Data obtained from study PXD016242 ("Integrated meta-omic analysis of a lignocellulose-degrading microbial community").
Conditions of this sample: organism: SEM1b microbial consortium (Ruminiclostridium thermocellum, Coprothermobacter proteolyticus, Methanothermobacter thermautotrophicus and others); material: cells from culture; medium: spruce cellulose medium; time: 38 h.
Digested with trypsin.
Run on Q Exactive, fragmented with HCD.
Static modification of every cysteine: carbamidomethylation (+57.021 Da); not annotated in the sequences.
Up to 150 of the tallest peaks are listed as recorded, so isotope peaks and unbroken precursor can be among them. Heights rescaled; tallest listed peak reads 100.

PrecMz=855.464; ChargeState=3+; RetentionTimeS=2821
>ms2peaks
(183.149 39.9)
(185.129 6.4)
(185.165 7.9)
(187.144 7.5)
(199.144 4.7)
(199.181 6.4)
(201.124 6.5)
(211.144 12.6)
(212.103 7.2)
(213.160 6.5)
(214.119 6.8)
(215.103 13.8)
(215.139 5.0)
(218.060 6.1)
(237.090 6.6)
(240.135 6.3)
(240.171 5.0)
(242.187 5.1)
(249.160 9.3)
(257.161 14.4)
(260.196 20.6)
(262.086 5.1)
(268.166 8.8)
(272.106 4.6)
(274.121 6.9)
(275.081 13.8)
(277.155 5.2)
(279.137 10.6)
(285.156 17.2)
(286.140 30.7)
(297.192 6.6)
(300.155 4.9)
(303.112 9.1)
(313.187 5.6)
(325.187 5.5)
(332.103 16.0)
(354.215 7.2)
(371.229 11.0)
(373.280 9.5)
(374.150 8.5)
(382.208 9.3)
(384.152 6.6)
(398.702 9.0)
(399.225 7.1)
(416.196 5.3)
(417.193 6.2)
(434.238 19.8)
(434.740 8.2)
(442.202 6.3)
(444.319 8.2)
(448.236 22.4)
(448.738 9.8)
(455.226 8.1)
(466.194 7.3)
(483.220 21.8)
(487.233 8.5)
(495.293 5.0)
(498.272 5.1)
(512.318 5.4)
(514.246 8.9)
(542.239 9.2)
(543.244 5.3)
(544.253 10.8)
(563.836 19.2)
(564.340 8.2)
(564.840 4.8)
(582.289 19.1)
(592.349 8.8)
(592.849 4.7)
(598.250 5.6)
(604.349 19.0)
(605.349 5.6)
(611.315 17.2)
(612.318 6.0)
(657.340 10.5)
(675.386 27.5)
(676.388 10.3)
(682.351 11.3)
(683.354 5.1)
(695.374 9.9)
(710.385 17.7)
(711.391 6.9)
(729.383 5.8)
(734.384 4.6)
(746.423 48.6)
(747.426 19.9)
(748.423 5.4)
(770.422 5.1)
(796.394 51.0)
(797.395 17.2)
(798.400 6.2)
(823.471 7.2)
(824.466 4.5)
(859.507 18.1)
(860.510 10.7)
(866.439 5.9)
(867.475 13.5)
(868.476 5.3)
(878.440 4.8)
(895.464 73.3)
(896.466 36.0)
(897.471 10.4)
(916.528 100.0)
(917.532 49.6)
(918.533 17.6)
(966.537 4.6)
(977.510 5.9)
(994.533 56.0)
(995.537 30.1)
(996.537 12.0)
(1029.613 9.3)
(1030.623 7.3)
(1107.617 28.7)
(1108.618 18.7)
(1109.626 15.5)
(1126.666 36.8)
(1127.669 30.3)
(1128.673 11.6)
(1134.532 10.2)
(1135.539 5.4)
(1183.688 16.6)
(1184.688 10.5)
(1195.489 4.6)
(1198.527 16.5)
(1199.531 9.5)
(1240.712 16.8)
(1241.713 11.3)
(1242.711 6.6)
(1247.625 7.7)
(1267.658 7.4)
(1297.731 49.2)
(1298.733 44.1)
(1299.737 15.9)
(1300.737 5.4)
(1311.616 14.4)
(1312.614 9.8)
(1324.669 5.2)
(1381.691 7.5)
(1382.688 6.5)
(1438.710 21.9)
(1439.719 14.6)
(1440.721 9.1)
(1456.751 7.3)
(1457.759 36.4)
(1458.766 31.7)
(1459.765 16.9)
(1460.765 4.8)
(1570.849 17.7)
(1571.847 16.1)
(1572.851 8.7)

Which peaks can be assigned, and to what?
mz,ion
916.528,y(9)
895.464,b(10)
994.533,b(11)
796.394,b(9)
917.532,y(9) 13C
1297.731,y(14)
746.423,y(7)
1298.733,y(14) 13C
183.149,int. PI-CO
1126.666,y(11)
1457.759,y(15)
896.466,b(10) 13C
1458.766,y(15) 13C
1127.669,y(11) 13C
995.537,b(11) 13C
1107.617,b(12)
675.386,y(6)
448.236,b(10)^2
1438.710,b(16)
483.220,int. PGDNV
260.196,y(2)
747.426,y(7) 13C
563.836,y(11)^2
582.289,int. PGDNVV
604.349,y(5)
1108.618,b(12) 13C
859.507,y(8)
1570.849,y(16)
918.533,y(9) 13C2
797.395,b(9) 13C
285.156,b(4)
1459.765,y(15) 13C2
1240.712,y(13)
1183.688,y(12)
1571.847,y(16) 13C
332.103,int. CGGG
1299.737,y(14) 13C2
1109.626,b(12) 13C2
1439.719,b(16) 13C
257.161,a(4)
275.081,int. CGG
867.475,a(10)
211.144,int. PI
996.537,b(11) 13C2
1128.673,y(11) 13C2
1241.713,y(13) 13C
682.351,b(8)
860.510,y(8) 13C
1184.688,y(12) 13C
897.471,b(10) 13C2
676.388,y(6) 13C
448.738,b(10)^2 13C
373.280,y(3)
1029.613,y(10)
1440.721,b(16) 13C2
303.112,int. AAC
398.702,b(9)^2
268.166,int. GPI
592.349,y(12)^2
1572.851,y(16) 13C2
374.150,int. AACA
564.340,y(11)^2 13C
444.319,y(4)
185.165,int. VI-CO
1381.691,b(15)
187.144,y(3)^2
1267.658,b(13)
1030.623,y(10) 13C
212.103,int. GGP
274.121,int. IC
214.119,int. NV
1242.711,y(13) 13C2
384.152,int. PGDN
1382.688,b(15) 13C
213.160,int. VI
185.129,int. IA
798.400,b(9) 13C2
218.060,int. CG
977.510,b(11)-NH3
729.383,y(15)^2
605.349,y(5) 13C
313.187,int. NVV
325.187,int. GGPI
748.423,y(7) 13C2
1300.737,y(14) 13C3
416.196,int. IAAC
868.476,a(10) 13C
1324.669,b(14)
242.187,y(2)-H2O
683.354,b(8) 13C
878.440,b(10)-NH3
1460.765,y(15) 13C3
564.840,y(11)^2 13C2
199.144,int. VV
592.849,y(12)^2 13C
966.537,a(11)

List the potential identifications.
GGGIKPGDNVVICGGGPIGIAACAILK
Match probability: 0.99

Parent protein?
L-threonine 3-dehydrogenase Tdh (tdh, L7VMY8, Thermoclostridium stercorarium), residues 210 to 236.

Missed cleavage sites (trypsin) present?
Zero.

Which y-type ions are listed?
y2, y3, y4, y5, y6, y7, y8, y9, y10, y11, y12, y13, y14, y15 and y16.